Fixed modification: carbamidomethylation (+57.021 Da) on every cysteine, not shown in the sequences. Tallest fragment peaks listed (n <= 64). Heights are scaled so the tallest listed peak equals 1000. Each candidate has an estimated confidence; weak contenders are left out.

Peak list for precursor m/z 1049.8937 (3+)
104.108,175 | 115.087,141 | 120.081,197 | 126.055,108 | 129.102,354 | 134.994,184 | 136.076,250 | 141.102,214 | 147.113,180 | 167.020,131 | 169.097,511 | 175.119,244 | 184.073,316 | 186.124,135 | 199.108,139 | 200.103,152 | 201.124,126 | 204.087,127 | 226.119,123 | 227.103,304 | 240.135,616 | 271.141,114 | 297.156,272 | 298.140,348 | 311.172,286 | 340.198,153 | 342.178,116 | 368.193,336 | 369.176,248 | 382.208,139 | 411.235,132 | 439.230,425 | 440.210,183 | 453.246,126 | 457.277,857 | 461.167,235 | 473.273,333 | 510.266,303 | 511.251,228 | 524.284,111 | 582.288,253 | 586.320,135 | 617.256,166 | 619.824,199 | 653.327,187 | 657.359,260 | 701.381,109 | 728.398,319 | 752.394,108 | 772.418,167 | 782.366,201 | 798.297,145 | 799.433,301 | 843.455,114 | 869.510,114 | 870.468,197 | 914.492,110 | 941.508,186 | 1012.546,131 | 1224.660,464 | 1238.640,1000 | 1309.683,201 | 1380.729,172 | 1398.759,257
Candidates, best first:
  VKDLLSNVGSSVGSAPAAGAAAPAAAAAAVEPAASK (weak, 60%)
Observed mass: 3146.659 Da
Labelled peaks: {"1224.660": "y(14)+", "129.102": "y(1)-H2O+", "473.273": "y(5)+", "147.113": "y(1)+", "772.418": "y(8)+", "843.455": "y(9)+", "869.510": "b(8)+", "914.492": "y(10)+", "701.381": "y(7)+"}

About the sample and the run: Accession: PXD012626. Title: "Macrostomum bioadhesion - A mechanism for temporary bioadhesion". Taxonomy: Macrostomum lignano. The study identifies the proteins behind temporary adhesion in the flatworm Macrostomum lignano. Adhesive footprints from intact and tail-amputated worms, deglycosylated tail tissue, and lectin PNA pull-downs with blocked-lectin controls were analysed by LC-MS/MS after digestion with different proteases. Conditions of this sample: strain: DV1. The protease here was trypsin. Instrument: Q Exactive (fragmentation by HCD).